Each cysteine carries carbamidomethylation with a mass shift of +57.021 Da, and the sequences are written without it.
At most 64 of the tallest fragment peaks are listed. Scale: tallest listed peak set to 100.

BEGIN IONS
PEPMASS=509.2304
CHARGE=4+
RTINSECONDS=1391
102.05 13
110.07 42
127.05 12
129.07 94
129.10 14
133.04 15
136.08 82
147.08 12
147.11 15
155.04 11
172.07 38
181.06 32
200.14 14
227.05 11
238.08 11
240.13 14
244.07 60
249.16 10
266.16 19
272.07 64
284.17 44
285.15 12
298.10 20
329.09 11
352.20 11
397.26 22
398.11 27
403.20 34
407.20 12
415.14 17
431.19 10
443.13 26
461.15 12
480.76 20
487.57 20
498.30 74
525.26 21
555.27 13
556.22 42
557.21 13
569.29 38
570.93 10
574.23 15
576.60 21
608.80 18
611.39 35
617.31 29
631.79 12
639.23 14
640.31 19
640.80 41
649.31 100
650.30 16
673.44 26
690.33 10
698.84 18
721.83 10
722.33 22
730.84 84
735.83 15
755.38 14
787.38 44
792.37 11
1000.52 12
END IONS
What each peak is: 649.31 [y10(2+)], 730.84 [y11(2+)], 136.08 [immonium Y], 498.30 [y4], 272.07 [b2-H2O], 284.17 [y2], 787.38 [y12(2+)], 556.22 [b5-H2O], 110.07 [immonium H], 640.80 [y10-NH3(2+)], 569.29 [y9(2+)], 172.07 [internal GN], 611.39 [y5], 617.31 [y10-CH4SO(2+)], 443.13 [b4-H2O], 722.33 [y11-NH3(2+)], 397.26 [y3], 525.26 [y12(3+)], 298.10 [internal CH], 487.57 [y11(3+)], 266.16 [y2-H2O], 698.84 [y11-CH4SO(2+)], 147.11 [y1], 574.23 [b5], 133.04 [immonium C(cam)], 129.10 [y1-H2O], 639.23 [b10-H2O(2+)], 755.38 [y12-CH4SO(2+)], 102.05 [a1], 285.15 [internal GNL], 1000.52 [y8], 352.20 [internal TLH], 329.09 [b3-H2O]
Peptide candidates:
1. ECGNLYCHNM[Oxidation]QLTLHK (prob. 99%)
Mods: oxidation on M10
Chemical formula: C84H132N26O27S3
Matched intensity: 64%
Bond coverage: 10 of 15
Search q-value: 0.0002
Neutral mass: 2032.892 Da

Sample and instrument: Experimental condition: run type: standard; material: synthetic tryptic peptide pool. Fragmentation was carried out by HCD, with Orbitrap Fusion ETD as the instrument. Source: synthetic peptides.